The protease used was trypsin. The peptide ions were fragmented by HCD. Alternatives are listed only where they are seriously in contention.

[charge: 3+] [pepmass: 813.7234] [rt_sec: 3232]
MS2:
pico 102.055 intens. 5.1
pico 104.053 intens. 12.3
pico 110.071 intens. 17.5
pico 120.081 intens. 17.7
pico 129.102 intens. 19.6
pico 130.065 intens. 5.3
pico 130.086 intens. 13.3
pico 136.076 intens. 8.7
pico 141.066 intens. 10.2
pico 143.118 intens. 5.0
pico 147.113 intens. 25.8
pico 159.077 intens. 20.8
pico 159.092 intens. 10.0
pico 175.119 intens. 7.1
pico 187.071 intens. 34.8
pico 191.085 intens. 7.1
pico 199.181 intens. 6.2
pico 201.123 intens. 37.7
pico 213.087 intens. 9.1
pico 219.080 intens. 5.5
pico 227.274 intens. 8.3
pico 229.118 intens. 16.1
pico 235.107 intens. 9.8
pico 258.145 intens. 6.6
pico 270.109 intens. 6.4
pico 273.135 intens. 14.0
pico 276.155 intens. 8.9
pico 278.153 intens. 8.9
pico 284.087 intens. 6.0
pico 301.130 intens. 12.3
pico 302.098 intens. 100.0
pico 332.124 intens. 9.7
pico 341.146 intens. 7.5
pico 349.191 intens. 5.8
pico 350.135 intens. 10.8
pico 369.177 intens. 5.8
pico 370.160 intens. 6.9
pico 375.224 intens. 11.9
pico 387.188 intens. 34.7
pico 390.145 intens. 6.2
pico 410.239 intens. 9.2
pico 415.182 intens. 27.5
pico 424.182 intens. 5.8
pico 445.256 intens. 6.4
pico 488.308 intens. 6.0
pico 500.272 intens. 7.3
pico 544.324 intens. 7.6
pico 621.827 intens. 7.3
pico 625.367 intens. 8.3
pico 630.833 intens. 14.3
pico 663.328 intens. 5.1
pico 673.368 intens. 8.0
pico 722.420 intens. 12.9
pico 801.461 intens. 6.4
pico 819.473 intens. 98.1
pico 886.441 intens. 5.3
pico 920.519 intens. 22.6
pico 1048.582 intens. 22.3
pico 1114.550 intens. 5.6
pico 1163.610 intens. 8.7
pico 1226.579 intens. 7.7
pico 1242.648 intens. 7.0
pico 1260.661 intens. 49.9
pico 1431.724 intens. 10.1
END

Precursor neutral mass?
Neutral mass = 3 × (m/z − 1.00728) = 2438.148 Da.

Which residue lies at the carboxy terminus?
K = lysine.

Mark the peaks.
147.113 [y1], 276.155 [y2], 375.224 [y3], 488.308 [y4], 625.367 [y5], 722.420 [y6], 819.473 [y7], 410.239 [y7²⁺], 920.519 [y8], 1048.582 [y10], 1163.610 [y11], 1260.661 [y12], 630.833 [y12²⁺], 1431.724 [y14], 187.071 [b2], 302.098 [b3], 415.182 [b4], 129.102 [y1-H2O], 130.086 [y1-NH3], 258.145 [y2-H2O], 801.461 [y7-H2O], 1242.648 [y12-H2O], 621.827 [y12-H2O²⁺], 284.087 [b3-H2O], 159.077 [a2], 387.188 [a4], 191.085 [internal SM-CO], 201.123 [internal DI-CO], 213.087 [internal PD], 219.080 [internal SM], 229.118 [internal DI], 235.107 [internal FS], 270.109 [internal PDG], 332.124 [internal DFS-H2O], 341.146 [internal PDGA], 350.135 [internal DFS], 390.145 [internal SMGN], 445.256 [internal PPHI], 544.324 [internal PPHIV], 673.368 [internal PPHIVE], 102.055 [immonium E], 104.053 [immonium M], 110.071 [immonium H], 120.081 [immonium F]

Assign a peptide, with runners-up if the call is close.
  GEDIIDFSMGNPDGATPPHIVEK (99%)

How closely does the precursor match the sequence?
Expected m/z 813.7214; deviation +2.4 ppm.

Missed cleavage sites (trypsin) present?
None were missed.

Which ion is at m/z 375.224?
m/z 375.224 is y3: the last 3 residues (VEK), charge 1+.

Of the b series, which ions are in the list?
b2, b3 and b4.